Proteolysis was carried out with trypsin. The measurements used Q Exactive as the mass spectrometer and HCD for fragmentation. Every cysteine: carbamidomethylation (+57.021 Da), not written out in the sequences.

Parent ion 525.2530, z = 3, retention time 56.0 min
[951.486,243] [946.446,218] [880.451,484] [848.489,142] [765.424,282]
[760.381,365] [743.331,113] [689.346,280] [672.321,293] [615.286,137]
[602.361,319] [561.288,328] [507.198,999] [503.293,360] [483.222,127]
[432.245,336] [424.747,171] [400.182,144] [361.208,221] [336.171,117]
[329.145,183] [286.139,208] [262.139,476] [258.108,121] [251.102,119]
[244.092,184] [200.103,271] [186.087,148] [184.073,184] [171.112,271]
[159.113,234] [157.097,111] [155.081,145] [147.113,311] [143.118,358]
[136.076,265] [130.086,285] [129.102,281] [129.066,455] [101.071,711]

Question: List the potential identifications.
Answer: GAANSVQDAAQEAVDK (confident)

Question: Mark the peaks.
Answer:
a2 101.071
b2 129.066
y1-H2O 129.102
y1-NH3 130.086
y1 147.113
int(AN) 186.087
b3 200.103
int(QD) 244.092
int(QE) 258.108
y2 262.139
int(AQE) 329.145
y6-H2O++ 336.171
y3 361.208
int(AAQE) 400.182
y4 432.245
b6-NH3 483.222
y5 561.288
y6-NH3 672.321
y6 689.346
b8 743.331
y7 760.381
y9 946.446
Likely also present: VADYVSQLR, charge 2, m/z 525.78; its peaks: b2 171.112, b3 286.139, y4 503.293, y5 602.361, y6 765.424, y7 880.451, y8 951.486